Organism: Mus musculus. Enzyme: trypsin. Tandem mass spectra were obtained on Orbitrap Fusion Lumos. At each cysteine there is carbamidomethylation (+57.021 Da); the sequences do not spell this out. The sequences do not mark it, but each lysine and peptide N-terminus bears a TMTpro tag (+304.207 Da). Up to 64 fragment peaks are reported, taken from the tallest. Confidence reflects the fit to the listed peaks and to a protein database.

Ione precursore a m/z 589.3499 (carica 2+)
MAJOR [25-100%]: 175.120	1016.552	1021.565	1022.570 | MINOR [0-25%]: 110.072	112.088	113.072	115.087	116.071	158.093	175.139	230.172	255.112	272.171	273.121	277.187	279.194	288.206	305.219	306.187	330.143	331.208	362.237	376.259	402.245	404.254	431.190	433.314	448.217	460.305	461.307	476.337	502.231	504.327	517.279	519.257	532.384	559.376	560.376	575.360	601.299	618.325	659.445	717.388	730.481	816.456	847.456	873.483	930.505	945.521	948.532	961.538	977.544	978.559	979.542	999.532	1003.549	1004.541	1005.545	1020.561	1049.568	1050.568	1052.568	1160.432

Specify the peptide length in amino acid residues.
Its length is 9 residues.

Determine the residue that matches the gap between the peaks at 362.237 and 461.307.
The match is valine (V): gap 99.070, residue mass 99.068.

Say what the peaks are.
{"y1": 175.120, "y4": 448.217, "y5": 519.257, "y6": 618.325, "y7": 717.388, "y8": 816.456, "b1": 362.237, "b2": 461.307, "b3": 560.376, "b4": 659.445, "b5": 730.481, "y1-NH3": 158.093, "y2-NH3": 273.121, "y3-NH3": 330.143, "y4-NH3": 431.190, "y5-NH3": 502.231, "y6-NH3": 601.299, "a2": 433.314, "a3": 532.384, "Imm-R-NH3": 112.088, "tag ion": 305.219}

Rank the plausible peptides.
  GVVVATGDR	almost certain, 99%

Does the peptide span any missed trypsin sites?
No missed sites.

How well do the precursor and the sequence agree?
Computed m/z 589.3466, giving +5.5 ppm error.